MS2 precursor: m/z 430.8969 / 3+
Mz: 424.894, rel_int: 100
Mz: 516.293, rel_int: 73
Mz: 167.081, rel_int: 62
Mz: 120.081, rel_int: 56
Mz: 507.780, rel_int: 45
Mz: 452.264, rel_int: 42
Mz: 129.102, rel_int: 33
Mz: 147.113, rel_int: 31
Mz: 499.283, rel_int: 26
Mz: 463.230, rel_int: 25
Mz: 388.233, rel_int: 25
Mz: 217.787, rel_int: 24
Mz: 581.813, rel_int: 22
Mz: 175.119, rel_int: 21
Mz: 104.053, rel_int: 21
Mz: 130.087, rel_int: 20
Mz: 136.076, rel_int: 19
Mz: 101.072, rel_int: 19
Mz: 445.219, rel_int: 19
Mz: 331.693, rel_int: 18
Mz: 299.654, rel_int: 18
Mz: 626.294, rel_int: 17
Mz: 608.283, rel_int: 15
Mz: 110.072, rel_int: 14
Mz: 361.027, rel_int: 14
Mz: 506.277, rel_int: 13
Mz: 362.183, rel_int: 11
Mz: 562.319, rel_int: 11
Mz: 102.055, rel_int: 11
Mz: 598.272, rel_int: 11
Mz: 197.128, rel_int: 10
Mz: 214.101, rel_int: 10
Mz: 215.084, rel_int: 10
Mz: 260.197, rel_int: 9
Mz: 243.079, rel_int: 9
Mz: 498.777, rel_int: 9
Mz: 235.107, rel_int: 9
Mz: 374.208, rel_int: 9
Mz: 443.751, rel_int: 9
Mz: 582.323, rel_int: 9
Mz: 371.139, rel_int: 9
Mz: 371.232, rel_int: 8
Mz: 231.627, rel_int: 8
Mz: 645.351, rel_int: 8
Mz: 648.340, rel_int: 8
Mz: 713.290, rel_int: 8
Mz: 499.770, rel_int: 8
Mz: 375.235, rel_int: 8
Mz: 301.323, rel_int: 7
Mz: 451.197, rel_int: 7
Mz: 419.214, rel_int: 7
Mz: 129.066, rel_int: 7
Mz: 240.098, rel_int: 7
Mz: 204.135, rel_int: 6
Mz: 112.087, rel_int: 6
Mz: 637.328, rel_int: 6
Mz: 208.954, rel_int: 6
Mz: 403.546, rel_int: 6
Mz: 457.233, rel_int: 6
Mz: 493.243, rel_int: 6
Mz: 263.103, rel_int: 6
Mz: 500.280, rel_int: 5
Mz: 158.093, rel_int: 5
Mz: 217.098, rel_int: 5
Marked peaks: 175.119 [y1], 375.235 [y3], 506.277 [y4], 331.693 [y5^2+], 388.233 [y6^2+], 452.264 [y7^2+], 516.293 [y8^2+], 581.813 [y9^2+], 158.093 [y1-17], 645.351 [y5-17], 443.751 [y7-17^2+], 507.780 [y8-17^2+], 243.079 [b2-17], 371.139 [b3-17], 493.243 [b8-18^2+], 101.072 [a1], 424.894 [p-18^3+], 104.053 [imm. M], 112.087 [imm. R-17]
Candidates, best first:
#1 QMQQIRMSLR: 99%
PTMs: none | Calculated mass: 1289.6696 Da | Mass error: -0.6 ppm | Precursor neutral mass: 1289.669 Da

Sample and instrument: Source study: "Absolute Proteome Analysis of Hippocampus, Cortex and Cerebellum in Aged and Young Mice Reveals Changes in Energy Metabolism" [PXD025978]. Sample organism: Mus musculus. Proteolysis was carried out with trypsin. The instrument in this experiment was Q Exactive HF; ions were fragmented by HCD.